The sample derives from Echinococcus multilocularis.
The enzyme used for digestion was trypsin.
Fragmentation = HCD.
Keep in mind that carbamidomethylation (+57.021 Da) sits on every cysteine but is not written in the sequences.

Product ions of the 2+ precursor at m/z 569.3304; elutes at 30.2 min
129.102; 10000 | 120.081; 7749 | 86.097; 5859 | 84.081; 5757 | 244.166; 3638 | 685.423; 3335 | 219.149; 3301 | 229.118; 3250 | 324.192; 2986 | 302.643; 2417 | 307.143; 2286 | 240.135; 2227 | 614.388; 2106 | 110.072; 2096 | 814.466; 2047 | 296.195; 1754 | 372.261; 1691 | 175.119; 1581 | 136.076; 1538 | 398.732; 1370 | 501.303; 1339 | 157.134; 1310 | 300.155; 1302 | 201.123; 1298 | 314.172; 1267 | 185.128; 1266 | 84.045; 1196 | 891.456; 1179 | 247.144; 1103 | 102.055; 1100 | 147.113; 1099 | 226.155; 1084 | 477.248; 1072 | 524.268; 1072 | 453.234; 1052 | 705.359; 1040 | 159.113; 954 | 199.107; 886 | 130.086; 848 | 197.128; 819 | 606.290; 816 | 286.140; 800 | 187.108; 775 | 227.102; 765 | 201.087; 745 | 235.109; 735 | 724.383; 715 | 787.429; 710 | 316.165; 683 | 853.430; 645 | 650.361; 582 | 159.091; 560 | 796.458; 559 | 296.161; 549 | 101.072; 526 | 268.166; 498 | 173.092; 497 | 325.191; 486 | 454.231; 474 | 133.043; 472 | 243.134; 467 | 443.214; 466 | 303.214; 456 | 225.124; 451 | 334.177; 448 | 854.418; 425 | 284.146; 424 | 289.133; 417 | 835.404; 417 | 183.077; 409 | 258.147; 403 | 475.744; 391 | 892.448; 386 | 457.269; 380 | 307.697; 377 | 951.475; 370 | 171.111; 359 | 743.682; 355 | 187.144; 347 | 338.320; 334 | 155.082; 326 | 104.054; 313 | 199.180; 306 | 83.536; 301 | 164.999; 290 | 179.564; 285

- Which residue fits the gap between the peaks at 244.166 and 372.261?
  The gap equals 128.095 and corresponds to lysine (K), which has a residue mass of 128.095.

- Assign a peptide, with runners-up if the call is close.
  [-17.0265]-QLVEALEKPK, very high, 99%

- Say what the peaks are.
  147.11 y1 | 244.17 y2 | 372.26 y3 | 501.30 y4 | 614.39 y5 | 307.70 y5++ | 685.42 y6 | 814.47 y7 | 457.27 y8++ | 225.12 b2 | 324.19 b3 | 453.23 b4 | 524.27 b5 | 129.10 y1-H2O | 130.09 y1-NH3 | 226.16 y2-H2O | 796.46 y7-H2O | 398.73 y7-H2O++ | 84.05 a1 | 197.13 a2 | 296.20 a3 | 296.16 internal EAL-H2O | 300.16 internal VEA | 314.17 internal EAL | 443.21 internal EALE | 84.08 Imm-K-NH3 | 86.10 Imm-L/I | 101.07 Imm-Q | 102.06 Imm-E

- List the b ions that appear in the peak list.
  b2, b3, b4 and b5.

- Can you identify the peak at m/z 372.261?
  You are looking at y3 at m/z 372.261, which corresponds to the last 3 residues (KPK), charge 1+.